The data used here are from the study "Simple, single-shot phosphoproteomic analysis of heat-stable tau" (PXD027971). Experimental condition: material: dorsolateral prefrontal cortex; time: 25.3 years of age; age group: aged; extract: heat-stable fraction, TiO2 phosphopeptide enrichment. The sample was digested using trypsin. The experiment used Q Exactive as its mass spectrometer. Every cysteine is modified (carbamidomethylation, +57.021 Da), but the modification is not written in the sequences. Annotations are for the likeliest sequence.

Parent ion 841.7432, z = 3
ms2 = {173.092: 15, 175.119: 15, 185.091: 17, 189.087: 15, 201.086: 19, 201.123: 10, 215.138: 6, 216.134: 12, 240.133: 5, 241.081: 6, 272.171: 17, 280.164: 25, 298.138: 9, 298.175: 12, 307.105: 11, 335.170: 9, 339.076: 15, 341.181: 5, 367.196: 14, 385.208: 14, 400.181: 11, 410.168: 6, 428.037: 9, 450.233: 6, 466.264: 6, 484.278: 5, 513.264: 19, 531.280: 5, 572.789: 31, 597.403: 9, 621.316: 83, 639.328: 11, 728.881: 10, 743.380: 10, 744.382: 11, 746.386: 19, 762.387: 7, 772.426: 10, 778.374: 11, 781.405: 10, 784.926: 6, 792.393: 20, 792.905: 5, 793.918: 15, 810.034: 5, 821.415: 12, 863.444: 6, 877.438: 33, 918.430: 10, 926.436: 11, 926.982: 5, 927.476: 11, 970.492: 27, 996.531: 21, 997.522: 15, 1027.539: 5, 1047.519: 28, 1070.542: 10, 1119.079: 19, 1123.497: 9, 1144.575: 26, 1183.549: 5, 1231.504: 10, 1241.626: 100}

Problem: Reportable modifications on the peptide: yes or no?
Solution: Yes, this peptide carries phosphorylation on S9.

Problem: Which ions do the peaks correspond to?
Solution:
175.119	y1
272.171	y2
762.387	y6
863.444	y7
1047.519	y9
1144.575	y10
572.789	y10^2
1241.626	y11
621.316	y11^2
728.881	y13^2
926.436	y16^2
189.087	b2
877.438	y16-98^2
926.982	y17-98^2
970.492	y18-98^2
1070.542	y20-98^2
1119.079	y21-98^2
778.374	b15-18^2
185.091	PS internal
201.123	SL internal
216.134	SK internal
280.164	PSL-18 internal
298.175	PSL internal
385.208	PSLS internal
484.278	PSLSV internal
927.476	y17-98^2 M+1

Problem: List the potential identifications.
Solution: STPSLSVLS[Phospho]DSKPPPSTYQQAPR [high, 95%]

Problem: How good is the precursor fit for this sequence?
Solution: Error in ppm: +0.9 (calculated m/z 841.7424).

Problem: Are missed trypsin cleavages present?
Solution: The peptide contains none.

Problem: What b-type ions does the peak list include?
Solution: b2.

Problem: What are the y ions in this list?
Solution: y1, y2, y6, y7, y9, y10, y11, y13 and y16.